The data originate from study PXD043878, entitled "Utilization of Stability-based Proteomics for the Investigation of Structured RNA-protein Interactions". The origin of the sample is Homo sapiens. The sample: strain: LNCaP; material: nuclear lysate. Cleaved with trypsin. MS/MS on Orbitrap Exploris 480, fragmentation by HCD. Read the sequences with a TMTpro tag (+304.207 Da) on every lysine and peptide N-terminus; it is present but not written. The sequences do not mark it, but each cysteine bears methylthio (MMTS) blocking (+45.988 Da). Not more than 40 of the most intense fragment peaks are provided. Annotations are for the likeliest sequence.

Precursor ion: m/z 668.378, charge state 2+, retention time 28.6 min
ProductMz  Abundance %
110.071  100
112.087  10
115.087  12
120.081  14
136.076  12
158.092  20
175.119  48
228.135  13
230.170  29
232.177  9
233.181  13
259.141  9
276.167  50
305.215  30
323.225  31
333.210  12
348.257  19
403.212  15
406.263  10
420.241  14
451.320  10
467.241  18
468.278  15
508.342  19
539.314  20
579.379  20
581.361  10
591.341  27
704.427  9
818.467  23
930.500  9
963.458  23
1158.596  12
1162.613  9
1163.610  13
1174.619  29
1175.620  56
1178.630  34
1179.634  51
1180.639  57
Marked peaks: 175.119 y1 | 276.167 y2 | 930.500 y8 | 406.263 b1 | 591.341 b3 | 704.427 b4 | 818.467 b5 | 158.092 y1-NH3 | 259.141 y2-NH3 | 112.087 R-NH3 immonium | 305.215 whole tag
Ranked matches:
- TANLNLETR (0.99)
Chemical formula: C50[13C]7H99N15[15N]2O19
Calculated mass: 1334.7479 Da
Cleavages seen: 6 of 8
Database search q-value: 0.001
Stretches of unproven order: A2-N3, L6-E7